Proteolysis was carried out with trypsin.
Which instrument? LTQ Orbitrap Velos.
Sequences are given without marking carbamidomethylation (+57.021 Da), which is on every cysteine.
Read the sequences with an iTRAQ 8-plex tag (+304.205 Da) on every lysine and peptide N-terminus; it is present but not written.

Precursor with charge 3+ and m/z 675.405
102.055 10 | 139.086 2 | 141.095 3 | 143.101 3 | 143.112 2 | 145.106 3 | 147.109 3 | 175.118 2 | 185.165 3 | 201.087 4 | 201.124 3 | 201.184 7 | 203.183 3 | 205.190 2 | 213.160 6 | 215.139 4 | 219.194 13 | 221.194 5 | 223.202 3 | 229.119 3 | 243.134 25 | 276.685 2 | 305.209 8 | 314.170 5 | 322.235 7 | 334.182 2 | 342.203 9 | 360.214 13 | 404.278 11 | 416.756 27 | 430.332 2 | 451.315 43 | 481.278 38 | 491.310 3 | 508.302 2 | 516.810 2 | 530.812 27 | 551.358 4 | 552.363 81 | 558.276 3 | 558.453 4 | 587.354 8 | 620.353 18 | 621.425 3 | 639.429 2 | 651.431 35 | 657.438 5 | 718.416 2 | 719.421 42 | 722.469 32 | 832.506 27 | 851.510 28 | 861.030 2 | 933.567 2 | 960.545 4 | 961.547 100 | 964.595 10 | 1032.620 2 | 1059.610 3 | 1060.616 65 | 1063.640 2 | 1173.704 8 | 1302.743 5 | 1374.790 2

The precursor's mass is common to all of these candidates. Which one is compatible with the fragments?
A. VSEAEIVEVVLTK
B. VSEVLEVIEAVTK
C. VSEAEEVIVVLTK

B. The b and y ion matches total 6 for A, 16 for B and 6 for C.

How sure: 99%
Annotation:
102.06: imm(E)
185.17: int(VL-CO)
201.09: int(EA)
201.12: int(VT)
213.16: int(VL)
215.14: int(LE-CO)
229.12: int(EV)
243.13: int(LE)
276.69: y2++
305.21: tag ion
314.17: int(IEA)
342.20: int(EVL)
404.28: b1
451.32: y1
491.31: b2
552.36: y2
620.35: b3
651.43: y3
719.42: b4
722.47: y4
832.51: b5
851.51: y5
961.55: b6
964.60: y6
1032.62: a7
1060.62: b7
1173.70: b8
1302.74: b9